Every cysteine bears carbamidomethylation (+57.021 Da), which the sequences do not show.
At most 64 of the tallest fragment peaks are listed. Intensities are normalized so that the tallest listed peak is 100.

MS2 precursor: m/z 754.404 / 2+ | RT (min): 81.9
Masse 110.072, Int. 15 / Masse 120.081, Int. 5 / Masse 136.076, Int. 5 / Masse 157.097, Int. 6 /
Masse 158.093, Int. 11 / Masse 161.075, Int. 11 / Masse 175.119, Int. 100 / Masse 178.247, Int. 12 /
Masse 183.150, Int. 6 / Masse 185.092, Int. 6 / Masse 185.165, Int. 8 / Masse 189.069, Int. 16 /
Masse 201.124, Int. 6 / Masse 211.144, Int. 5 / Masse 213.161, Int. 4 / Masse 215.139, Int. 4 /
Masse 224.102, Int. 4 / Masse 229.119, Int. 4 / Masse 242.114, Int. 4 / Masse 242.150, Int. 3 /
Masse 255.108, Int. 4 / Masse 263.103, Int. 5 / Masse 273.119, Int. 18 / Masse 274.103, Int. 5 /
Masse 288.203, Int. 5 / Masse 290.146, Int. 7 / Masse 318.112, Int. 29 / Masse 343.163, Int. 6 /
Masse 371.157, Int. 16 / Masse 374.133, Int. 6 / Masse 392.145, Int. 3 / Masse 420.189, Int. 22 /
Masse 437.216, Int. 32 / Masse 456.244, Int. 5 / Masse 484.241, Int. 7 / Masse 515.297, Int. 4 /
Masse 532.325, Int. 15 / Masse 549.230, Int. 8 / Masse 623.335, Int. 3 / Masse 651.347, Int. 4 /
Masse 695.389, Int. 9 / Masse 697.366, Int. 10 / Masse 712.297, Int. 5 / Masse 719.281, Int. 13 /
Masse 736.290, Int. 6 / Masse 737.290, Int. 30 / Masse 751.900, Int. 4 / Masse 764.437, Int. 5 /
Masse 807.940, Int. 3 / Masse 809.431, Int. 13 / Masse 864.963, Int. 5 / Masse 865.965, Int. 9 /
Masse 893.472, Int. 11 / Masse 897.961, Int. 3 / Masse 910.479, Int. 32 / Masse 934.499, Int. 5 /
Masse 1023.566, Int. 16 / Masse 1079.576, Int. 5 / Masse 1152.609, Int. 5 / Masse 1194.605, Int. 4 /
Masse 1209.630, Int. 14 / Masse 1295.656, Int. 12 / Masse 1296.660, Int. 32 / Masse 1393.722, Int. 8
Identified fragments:
* 175.119 = y1+
* 288.203 = y2+
* 651.347 = y5+
* 764.437 = y6+
* 893.472 = y7+
* 1079.576 = y9+
* 1194.605 = y10+
* 1295.656 = y11+
* 213.161 = b2+
* 158.093 = y1-NH3+
* 185.165 = a2+
* 136.076 = imm. Y
Best hit: VITDSVEIAYELR
Est. probability: 98%
Molecular formula: C67H110N16O23
Matched intensity: 25%
Observed mass: 1506.793 Da
Probably mixed in: IPSGEITNYPFLR (2+, m/z 753.90): b2+ 211.144, b5+ 484.241, y4+ 532.325, y5+ 695.389, y6+ 809.431, y7+ 910.479, y8+ 1023.566, y9+ 1152.609, y10+ 1209.630, y11+ 1296.660, y12+ 1393.722

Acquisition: The sample was sourced from Moorella thermoacetica ATCC 39073. Sample details: strain: ATCC 39073. The digesting enzyme was trypsin. Data were collected with HCD fragmentation on Orbitrap Fusion Lumos.